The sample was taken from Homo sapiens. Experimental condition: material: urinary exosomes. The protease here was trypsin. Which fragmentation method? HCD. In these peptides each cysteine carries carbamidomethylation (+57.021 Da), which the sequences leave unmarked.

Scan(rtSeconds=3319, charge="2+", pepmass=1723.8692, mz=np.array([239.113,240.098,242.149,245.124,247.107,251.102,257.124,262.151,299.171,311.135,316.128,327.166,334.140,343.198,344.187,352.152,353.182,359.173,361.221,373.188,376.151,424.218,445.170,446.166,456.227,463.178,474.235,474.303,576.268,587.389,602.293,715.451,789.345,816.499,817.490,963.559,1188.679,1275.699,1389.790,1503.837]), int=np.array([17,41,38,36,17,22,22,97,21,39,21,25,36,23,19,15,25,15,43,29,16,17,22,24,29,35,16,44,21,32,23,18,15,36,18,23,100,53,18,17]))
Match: SGSISYTELQQALSQMGYNLSPQFTQLLVSR
Match confidence: good
Not ruled out: none in contention
PTMs: none | Chemical formula: C151H240N40O50S | Matched intensity: 64% | Organism: Homo sapiens | Precursor neutral mass: 3445.724 Da
Ion assignments:
y10	1188.679
y2	262.151
y11	1275.699
y4	474.303
y3	361.221
internal LQ	242.149
internal SYT-H2O	334.140
y7	816.499
y2-NH3	245.124
y5	587.389
internal PQF	373.188
b4-H2O	327.166
internal PQFTQ	602.293
internal TQL	343.198
y8	963.559
internal QQ	257.124
internal SY	251.102
y3-NH3	344.187
y6	715.451
internal PQFT	474.235
internal SYT	352.152